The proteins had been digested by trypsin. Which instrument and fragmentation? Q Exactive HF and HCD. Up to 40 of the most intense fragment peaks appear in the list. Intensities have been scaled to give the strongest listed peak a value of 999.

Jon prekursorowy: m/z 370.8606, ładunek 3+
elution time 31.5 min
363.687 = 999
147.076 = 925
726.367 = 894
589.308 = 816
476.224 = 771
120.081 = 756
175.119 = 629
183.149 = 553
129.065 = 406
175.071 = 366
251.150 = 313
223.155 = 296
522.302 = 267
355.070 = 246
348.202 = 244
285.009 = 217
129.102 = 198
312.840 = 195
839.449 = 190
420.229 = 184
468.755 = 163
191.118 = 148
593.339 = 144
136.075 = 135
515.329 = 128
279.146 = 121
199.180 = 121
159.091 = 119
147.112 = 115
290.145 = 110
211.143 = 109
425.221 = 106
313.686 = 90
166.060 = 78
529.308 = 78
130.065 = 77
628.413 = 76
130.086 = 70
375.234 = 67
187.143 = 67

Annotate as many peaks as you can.
175.119 y1 +R | 290.145 y2 +D | 476.224 y3 +W | 589.308 y4 +I | 726.367 y5 +H | 363.687 y5^2+ | 839.449 y6 +I | 420.229 y6^2+ | 468.755 y7^2+ +P | 312.840 y7^3+ | 175.071 b2 +SS | 147.076 a2 | 183.149 internal-PI-28 | 211.143 internal-PI | 223.155 internal-IH-28 | 251.150 internal-IH | 348.202 internal-PIH | 159.091 W immonium

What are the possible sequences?
SSPIHIWDR
Chance of being right: 0.99